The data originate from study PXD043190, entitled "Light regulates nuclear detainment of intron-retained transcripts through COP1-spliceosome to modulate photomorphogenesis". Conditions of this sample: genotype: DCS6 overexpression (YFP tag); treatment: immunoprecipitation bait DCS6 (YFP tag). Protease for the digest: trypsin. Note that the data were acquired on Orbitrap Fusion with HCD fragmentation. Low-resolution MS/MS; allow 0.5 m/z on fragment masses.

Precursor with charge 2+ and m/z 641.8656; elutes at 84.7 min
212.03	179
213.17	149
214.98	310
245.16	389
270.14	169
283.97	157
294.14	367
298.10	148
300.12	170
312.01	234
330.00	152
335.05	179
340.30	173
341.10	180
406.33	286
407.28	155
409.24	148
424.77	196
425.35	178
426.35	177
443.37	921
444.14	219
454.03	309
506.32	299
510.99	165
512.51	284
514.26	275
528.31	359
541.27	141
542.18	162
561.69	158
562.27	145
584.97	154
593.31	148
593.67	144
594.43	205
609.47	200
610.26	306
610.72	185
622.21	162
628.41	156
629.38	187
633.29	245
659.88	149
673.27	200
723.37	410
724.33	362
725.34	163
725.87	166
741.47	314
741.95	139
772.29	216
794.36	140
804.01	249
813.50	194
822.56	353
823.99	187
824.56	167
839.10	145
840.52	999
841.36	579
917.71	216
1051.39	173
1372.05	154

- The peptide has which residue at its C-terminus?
  That is leucine or isoleucine (L/I).

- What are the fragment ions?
  245.16 (y2), 443.37 (y4), 212.03 (b2), 341.10 (b3), 541.27 (b5), 628.41 (b6), 741.47 (b7), 840.52 (b8), 425.35 (y4-H2O), 610.26 (b6-H2O), 723.37 (b7-H2O), 822.56 (b8-H2O), 841.36 (b8 isotope)

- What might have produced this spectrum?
  NPEISSLVPTLL
Estimated probability: 98%

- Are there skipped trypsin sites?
  It has none.

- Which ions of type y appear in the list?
  y2 and y4.

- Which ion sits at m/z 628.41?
  That's b6 at m/z 628.41, in other words the first 6 residues (NPEISS), charge 1+.

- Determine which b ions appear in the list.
  b2, b3, b5, b6, b7 and b8.